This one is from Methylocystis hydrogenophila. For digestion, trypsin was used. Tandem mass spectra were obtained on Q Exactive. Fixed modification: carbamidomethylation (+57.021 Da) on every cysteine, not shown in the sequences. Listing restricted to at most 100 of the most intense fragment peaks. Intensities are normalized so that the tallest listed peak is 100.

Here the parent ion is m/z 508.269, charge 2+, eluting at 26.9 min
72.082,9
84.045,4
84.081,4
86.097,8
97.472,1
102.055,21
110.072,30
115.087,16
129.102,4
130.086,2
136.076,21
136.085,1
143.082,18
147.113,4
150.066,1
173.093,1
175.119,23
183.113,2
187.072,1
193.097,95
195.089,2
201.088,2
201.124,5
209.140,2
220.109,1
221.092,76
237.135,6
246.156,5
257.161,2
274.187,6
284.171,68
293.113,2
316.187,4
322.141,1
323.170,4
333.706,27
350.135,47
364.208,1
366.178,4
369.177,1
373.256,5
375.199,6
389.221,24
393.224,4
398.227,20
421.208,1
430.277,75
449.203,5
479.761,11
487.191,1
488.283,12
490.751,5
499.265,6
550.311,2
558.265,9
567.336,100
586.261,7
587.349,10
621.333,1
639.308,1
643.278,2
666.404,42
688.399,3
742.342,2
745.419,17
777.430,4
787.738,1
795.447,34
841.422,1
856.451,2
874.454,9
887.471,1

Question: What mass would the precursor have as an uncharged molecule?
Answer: First m/z − 1.00728, then × 2: 1014.523 Da.

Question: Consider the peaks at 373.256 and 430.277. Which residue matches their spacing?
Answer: Gap: 57.021 | Match: glycine (G) | Residue mass: 57.021

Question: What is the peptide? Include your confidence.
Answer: GYEVHGVVR (very strong, 99%)

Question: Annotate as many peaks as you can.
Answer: imm V 72.082; imm E-H2O 84.045; imm E 102.055; imm H 110.072; imm Y 136.076; y1 175.119; a2 193.097; int HG 195.089; int VH-CO 209.140; b2 221.092; int VH 237.135; y2-NH3 257.161; y2 274.187; y5++ 284.171; int YE 293.113; b6++ 322.141; y6++ 333.706; b3 350.135; int EVH 366.178; y3 373.256; y7-H2O++ 389.221; int VHGV 393.224; y7++ 398.227; a4 421.208; y4 430.277; b4 449.203; y8++ 479.761; p-H2O++ 499.265; y5-NH3 550.311; a5 558.265; y5 567.336; b5 586.261; b6 643.278; y6 666.404; y7-H2O 777.430; y7 795.447; b8 841.422
Apparently also in the isolation window: AAEGTVIEAR, 2+, precursor 508.77. Ions: b2 143.082; y2 246.156; y3 375.199; y4 488.283; y5 587.349; y6 688.399; y7 745.419